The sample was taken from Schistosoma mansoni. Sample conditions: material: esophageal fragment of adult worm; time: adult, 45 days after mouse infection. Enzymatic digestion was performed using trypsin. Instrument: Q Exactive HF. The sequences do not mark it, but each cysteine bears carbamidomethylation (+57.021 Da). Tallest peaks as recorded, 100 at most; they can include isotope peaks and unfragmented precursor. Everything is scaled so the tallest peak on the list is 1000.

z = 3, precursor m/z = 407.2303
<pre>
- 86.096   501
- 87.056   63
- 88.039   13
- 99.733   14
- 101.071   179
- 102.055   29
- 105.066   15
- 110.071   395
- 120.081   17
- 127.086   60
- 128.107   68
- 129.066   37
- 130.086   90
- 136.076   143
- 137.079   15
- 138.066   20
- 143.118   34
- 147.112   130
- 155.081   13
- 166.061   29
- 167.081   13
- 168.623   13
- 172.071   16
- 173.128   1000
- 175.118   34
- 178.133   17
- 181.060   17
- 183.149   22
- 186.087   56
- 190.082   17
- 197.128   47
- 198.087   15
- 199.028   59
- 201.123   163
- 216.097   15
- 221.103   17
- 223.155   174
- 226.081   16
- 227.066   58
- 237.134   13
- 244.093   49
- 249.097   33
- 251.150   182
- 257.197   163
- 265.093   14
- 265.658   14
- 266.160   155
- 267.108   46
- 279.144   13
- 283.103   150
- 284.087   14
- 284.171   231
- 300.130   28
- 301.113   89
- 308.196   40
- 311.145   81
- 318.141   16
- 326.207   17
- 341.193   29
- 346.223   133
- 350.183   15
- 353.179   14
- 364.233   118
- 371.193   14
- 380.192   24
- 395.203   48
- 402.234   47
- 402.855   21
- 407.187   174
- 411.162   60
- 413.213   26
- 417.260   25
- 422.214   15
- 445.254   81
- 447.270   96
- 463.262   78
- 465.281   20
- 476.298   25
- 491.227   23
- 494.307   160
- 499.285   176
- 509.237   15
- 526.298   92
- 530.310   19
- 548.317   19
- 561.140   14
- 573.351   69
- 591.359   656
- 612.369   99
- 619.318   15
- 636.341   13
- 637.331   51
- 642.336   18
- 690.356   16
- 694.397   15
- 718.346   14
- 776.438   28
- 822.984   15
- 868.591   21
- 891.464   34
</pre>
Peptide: HIITTQIEHK 99%
Formula: C54H90N16O16
Calculated monoisotopic mass: 1218.6721 Da
Intensity explained: 36%
Cleavages seen: 7 of 9
Protein: cysteine desulfurase (G4LZ70)
Species: Schistosoma mansoni
Observed mass: 1218.669 Da
Peak assignments: 147.112 is y1, 284.171 is y2, 413.213 is y3, 526.298 is y4, 251.150 is b2, 364.233 is b3, 465.281 is b4, 130.086 is y1-NH3, 266.160 is y2-H2O, 395.203 is y3-H2O, 636.341 is y5-H2O, 637.331 is y5-NH3, 346.223 is b3-H2O, 447.270 is b4-H2O, 548.317 is b5-H2O, 223.155 is a2, 353.179 is int(QIE-H2O), 371.193 is int(QIE), 380.192 is int(IEH), 86.096 is imm(L/I), 101.071 is imm(Q), 102.055 is imm(E), 110.071 is imm(H)